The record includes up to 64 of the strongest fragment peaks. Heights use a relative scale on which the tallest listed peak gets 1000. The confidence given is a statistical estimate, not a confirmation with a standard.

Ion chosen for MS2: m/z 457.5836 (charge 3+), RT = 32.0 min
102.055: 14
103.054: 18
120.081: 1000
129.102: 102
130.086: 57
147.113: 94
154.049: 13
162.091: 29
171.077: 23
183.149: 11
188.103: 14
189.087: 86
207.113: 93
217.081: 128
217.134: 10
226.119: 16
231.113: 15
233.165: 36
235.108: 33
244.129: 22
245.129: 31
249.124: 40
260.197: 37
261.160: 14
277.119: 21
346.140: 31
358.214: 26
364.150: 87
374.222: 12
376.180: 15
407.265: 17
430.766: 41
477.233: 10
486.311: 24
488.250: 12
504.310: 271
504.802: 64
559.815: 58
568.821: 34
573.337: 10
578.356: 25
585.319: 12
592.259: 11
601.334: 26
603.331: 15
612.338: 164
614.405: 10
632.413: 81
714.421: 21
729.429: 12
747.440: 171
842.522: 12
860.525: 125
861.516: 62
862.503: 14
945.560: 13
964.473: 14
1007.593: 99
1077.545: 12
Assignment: FSEFLDKPFLK (99%)
PTMs: none
Chemical formula: C68H99N13O17
Matched intensity: 80%
Bond coverage: 9 of 10
Protein: UspA domain-containing protein (Celly_2212, F0RFQ8)
Taxon: Cellulophaga lytica
Measured neutral mass: 1369.729 Da
Order not shown by the fragments: K7-P8
Ions assigned: y1+ (147.113), y2+ (260.197), y3+ (407.265), y5+ (632.413), y6+ (747.440), y6++ (374.222), y7+ (860.525), y7++ (430.766), y8+ (1007.593), y9++ (568.821), y10++ (612.338), b2+ (235.108), b3+ (364.150), b8+ (964.473), y1-H2O+ (129.102), y1-NH3+ (130.086), y4-H2O+ (486.311), y6-H2O+ (729.429), y9-H2O++ (559.815), y10-H2O++ (603.331), b3-H2O+ (346.140), a2+ (207.113), internal-SE-CO (189.087), internal-SE (217.081), internal-PF-CO (217.134), internal-FL-CO (233.165), internal-DK (244.129), internal-PF (245.129), internal-EF-CO (249.124), internal-FL (261.160), internal-EF (277.119), internal-PFL (358.214), internal-SEFL (477.233), internal-DKPF (488.250), immonium E (102.055), immonium F (120.081)

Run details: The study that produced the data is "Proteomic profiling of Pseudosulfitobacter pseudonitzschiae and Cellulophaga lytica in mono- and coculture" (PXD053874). Organisms in this study: Cellulophaga lytica and Pseudosulfitobacter pseudonitzschiae. Experimental condition: material: cells from agar colonies; medium: RMAR agar (1.2% agar). Proteolytic enzyme: trypsin. Setup: Orbitrap Exploris 480, HCD.